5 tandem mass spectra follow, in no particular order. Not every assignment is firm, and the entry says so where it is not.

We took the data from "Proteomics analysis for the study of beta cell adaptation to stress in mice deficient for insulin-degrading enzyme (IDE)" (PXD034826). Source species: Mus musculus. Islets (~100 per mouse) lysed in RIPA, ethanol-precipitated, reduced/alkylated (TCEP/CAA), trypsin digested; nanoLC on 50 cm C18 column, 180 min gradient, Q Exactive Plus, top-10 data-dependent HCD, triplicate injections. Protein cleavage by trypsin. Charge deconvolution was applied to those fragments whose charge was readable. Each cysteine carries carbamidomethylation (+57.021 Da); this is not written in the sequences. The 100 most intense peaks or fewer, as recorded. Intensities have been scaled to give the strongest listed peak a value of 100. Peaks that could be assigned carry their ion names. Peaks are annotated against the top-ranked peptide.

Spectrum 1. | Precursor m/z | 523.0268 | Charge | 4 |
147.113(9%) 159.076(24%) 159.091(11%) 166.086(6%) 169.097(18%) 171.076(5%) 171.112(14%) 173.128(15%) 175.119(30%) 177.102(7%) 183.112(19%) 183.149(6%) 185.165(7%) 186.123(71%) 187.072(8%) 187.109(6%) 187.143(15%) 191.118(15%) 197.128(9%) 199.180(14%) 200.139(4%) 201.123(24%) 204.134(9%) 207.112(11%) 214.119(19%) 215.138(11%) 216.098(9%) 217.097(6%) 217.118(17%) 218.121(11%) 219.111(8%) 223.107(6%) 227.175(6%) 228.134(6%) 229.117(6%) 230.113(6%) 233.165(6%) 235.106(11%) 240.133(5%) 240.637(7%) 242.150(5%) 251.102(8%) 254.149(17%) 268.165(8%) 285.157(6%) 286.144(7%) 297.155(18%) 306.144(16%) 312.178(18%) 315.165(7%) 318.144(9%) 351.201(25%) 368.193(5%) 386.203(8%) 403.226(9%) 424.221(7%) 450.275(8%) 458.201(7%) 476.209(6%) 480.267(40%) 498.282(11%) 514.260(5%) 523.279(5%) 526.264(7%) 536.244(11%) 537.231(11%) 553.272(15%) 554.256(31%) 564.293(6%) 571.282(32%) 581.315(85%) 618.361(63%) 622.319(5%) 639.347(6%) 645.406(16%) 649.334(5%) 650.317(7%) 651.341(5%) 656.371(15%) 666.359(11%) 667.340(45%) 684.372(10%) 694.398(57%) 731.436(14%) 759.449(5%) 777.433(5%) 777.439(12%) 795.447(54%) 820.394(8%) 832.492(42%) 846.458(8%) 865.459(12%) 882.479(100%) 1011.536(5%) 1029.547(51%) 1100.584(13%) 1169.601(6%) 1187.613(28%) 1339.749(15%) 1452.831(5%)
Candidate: none found
Precursor neutral mass: 2088.078 Da

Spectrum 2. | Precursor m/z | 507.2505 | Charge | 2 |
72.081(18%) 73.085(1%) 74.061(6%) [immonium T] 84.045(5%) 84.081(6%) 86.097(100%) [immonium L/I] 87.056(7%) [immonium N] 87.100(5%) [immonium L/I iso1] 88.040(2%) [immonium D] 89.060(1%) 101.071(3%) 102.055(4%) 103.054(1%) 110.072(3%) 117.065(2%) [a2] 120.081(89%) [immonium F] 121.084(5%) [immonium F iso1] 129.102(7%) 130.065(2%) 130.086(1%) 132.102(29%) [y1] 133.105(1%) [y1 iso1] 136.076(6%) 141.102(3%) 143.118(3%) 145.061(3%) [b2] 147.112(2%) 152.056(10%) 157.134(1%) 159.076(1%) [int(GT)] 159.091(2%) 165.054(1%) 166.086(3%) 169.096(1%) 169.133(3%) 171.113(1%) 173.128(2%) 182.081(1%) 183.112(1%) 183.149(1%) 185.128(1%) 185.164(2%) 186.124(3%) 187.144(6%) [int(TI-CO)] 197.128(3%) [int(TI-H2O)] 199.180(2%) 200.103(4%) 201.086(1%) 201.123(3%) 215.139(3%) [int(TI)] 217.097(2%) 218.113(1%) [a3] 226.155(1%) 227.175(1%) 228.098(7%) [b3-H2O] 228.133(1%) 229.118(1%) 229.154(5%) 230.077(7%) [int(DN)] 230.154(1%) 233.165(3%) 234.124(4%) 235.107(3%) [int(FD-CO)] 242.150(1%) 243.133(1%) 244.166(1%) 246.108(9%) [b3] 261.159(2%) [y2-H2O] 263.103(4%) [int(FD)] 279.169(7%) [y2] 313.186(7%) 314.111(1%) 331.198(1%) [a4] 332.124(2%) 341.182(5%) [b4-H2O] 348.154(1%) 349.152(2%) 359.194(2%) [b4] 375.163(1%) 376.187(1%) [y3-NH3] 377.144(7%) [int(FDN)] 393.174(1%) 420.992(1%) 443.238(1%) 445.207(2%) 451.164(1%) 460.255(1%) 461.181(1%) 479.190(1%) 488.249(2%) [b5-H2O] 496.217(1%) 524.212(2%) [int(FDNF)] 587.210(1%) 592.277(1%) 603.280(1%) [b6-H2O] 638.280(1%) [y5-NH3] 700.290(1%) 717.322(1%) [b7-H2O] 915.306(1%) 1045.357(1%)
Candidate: SGTIFDNFL (high, 98%)
Mods: none | Elemental formula: C47H68N10O15 | Matched intensity: 68% | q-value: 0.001 | Precursor neutral mass: 1012.486 Da

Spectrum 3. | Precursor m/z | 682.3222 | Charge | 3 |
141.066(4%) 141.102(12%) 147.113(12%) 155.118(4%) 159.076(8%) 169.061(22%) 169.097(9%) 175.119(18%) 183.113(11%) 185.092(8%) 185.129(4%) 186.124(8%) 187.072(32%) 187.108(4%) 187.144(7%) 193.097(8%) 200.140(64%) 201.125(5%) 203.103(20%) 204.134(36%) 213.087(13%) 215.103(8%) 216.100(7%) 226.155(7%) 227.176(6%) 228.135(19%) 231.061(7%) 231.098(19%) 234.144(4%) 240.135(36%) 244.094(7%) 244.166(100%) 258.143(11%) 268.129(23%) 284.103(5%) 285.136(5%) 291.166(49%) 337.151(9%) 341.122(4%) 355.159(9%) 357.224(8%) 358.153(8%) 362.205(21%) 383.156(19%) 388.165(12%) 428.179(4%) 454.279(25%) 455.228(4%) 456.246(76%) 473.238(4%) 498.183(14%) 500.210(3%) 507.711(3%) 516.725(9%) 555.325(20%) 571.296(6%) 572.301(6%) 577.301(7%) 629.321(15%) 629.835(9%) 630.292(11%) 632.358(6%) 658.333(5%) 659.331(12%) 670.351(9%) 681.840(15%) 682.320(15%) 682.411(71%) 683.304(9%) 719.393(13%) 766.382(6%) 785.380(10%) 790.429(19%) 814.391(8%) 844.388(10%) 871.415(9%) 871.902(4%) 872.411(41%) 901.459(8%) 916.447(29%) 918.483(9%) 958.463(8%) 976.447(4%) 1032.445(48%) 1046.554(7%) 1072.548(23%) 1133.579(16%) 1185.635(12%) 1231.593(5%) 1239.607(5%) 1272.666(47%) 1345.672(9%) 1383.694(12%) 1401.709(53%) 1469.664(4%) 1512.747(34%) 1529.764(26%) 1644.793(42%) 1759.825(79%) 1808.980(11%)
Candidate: unassigned
Precursor neutral mass: 2043.945 Da

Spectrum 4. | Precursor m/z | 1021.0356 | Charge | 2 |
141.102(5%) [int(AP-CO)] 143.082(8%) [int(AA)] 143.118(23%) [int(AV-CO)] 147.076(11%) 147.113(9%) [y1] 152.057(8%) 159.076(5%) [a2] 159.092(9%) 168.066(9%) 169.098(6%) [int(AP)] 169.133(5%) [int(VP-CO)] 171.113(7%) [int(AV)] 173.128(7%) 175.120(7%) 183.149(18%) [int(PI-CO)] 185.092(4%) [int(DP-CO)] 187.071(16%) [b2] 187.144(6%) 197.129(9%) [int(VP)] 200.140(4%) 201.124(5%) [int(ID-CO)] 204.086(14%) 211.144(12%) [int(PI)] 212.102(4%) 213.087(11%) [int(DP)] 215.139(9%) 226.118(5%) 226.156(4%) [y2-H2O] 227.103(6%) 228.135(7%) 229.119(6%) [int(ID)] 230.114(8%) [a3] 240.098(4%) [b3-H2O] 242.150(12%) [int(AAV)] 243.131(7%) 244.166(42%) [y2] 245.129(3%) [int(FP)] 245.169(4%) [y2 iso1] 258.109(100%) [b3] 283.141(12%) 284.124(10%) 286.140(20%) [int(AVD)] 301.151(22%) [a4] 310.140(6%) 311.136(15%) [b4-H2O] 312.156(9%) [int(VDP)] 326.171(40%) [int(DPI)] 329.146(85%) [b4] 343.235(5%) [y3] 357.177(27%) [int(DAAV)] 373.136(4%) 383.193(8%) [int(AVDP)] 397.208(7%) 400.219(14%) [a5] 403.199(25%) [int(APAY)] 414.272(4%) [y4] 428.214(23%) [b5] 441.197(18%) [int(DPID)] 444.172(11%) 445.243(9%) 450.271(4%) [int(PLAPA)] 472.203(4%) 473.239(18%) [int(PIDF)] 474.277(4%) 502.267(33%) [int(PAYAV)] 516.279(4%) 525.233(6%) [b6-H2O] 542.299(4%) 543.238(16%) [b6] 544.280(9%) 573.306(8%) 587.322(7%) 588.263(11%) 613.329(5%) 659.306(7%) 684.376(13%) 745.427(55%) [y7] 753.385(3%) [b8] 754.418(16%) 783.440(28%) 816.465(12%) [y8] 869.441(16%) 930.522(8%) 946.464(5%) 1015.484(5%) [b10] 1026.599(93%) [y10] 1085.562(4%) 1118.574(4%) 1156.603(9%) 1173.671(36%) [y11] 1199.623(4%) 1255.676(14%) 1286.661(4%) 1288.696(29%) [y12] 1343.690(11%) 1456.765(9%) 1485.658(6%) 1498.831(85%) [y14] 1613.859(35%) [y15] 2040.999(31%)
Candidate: ADAAVDPIDFPLAPAYAVPK (high, 99%)
Mods: none | Elemental formula: C96H145N21O28 | Matched intensity: 72% | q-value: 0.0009 | Precursor neutral mass: 2040.057 Da

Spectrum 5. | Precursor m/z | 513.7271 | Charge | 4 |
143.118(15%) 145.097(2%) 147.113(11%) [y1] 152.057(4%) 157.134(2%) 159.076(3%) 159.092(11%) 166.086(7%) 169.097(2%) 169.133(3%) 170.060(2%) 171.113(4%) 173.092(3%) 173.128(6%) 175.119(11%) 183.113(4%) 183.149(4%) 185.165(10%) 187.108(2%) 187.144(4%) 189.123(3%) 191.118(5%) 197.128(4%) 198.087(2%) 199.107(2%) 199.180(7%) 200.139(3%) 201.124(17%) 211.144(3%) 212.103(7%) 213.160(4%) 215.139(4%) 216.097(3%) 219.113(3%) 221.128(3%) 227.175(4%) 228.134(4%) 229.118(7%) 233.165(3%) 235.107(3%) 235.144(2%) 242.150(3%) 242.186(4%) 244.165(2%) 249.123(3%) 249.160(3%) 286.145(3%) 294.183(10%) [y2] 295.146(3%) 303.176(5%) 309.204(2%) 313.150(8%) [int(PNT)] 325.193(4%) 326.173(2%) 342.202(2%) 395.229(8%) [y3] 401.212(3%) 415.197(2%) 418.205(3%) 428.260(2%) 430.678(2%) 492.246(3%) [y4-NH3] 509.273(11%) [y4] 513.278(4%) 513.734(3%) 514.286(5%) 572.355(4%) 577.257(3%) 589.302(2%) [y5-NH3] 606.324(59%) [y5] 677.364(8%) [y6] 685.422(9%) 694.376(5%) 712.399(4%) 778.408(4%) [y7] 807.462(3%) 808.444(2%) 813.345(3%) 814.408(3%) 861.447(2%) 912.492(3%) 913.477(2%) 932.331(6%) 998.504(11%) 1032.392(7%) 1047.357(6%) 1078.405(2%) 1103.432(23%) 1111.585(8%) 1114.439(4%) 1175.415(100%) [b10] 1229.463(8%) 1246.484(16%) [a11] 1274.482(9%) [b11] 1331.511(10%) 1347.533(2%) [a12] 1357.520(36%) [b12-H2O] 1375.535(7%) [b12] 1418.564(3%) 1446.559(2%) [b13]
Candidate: GADCCVLVFDVTAPNTFK and a calcium ion in place of two protons (+37.947 Da), position not fixed by the fragments (low, 40%)
Precursor neutral mass: 2050.879 Da